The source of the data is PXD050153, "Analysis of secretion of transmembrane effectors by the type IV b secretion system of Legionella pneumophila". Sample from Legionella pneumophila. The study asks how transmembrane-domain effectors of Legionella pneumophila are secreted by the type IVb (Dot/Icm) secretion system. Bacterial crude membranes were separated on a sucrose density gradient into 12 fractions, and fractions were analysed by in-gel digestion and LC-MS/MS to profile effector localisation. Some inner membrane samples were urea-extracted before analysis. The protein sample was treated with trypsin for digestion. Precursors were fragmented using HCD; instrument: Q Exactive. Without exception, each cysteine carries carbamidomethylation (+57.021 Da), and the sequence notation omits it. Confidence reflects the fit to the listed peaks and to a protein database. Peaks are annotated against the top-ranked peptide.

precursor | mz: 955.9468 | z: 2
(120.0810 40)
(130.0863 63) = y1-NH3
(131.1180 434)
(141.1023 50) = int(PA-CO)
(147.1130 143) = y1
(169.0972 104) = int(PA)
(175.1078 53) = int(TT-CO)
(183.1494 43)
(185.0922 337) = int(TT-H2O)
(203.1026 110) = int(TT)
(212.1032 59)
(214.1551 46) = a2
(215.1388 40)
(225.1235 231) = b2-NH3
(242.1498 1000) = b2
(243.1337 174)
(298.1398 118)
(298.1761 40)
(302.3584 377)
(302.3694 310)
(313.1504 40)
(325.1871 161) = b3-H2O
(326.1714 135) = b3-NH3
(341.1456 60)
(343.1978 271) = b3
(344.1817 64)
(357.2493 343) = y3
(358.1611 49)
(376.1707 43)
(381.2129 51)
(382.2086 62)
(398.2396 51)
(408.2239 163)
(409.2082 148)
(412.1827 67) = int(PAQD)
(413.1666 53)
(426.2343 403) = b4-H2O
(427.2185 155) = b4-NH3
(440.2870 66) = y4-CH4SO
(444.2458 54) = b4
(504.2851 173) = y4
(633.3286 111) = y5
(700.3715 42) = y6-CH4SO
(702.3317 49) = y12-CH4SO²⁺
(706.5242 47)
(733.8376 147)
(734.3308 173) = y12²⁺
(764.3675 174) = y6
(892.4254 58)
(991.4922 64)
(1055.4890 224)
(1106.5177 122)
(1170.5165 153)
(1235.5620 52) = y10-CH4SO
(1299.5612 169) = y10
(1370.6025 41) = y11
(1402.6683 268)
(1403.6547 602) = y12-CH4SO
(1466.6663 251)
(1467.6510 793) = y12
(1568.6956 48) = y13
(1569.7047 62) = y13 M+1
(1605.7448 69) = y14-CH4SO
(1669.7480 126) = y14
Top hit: LQTTPAQDYEMEM(+15.99)PIK, probability 99%
Elemental formula: C82H131N19O29S2 | Precursor mass error: -0.6 ppm | Cleavages seen: 10 of 15 | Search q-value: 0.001 | Protein's organism: Legionella pneumophila | Neutral mass: 1909.879 Da | Order taken from the database: L1-Q2, Q7-E10, P14-I15